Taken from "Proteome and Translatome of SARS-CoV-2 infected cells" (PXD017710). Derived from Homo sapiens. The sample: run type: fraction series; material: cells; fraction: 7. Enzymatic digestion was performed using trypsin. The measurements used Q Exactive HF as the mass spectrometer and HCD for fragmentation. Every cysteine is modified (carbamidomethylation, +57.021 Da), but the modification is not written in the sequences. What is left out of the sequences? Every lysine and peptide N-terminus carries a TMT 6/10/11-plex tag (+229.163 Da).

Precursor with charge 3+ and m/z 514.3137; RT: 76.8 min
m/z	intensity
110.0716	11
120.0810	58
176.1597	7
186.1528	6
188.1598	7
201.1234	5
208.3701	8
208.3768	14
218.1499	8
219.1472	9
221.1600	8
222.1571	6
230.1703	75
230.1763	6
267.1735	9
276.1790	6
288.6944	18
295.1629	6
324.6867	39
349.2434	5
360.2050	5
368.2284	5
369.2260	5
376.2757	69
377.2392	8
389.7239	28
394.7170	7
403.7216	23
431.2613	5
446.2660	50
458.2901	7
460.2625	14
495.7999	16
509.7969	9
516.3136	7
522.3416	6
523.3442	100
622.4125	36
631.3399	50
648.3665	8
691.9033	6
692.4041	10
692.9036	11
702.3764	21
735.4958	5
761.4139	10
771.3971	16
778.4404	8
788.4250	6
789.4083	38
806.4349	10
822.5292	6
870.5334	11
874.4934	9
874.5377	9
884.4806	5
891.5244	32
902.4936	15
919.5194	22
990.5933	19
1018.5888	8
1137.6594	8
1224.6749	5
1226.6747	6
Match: FRDASLVFK
Conf.: high
Monoisotopic mass: 1539.9179 Da
Mass error: +0.9 ppm
Matched intensity: 69%
Backbone bonds with an ion: 8 of 8
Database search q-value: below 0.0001
Neutral mass: 1539.919 Da
Stretches of unproven order: none
Explained peaks: 376.2757 y1, 523.3442 y2, 622.4125 y3, 735.4958 y4, 822.5292 y5, 377.2392 b1, 267.1735 b2++, 648.3665 b3, 324.6867 b3++, 360.2050 b4++, 806.4349 b5, 403.7216 b5++, 919.5194 b6, 460.2625 b6++, 1018.5888 b7, 509.7969 b7++, 495.7999 y7-H2O++, 516.3136 b2-NH3, 631.3399 b3-NH3, 702.3764 b4-NH3, 788.4250 b5-H2O, 789.4083 b5-NH3, 394.7170 b5-H2O++, 902.4936 b6-NH3, 349.2434 a1, 778.4404 a5, 891.5244 a6, 990.5933 a7, 201.1234 internal SL, 120.0810 imm(F), 230.1703 cleaved tag